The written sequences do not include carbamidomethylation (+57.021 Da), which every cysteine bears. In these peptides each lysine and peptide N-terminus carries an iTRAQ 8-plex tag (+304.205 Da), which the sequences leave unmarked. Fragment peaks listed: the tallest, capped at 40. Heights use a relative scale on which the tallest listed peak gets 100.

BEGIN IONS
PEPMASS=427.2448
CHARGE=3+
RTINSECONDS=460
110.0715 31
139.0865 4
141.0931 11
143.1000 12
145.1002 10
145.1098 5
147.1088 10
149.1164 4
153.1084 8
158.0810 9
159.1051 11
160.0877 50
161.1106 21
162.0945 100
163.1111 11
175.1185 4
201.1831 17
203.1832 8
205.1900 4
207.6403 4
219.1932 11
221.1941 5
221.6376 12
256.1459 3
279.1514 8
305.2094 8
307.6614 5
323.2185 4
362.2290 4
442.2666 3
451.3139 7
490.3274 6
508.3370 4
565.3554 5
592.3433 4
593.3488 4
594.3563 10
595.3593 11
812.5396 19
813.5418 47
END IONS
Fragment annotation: 451.3139 (y1), 508.3370 (y2), 565.3554 (y3), 442.2666 (b1), 221.6376 (b1++), 279.1514 (b2++), 307.6614 (b3++), 490.3274 (y2-H2O), 110.0715 (imm H), 305.2094 (tag ion)
Best hit: HN(+0.98)GTGGK, likely
Neutral mass: 1278.713 Da

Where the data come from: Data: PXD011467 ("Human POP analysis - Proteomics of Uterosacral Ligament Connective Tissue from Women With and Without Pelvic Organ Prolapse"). The sample was sourced from Homo sapiens. Recorded for this sample: material: uterosacral ligament connective tissue. The protease used was trypsin. Mass spectrometer used: Q Exactive.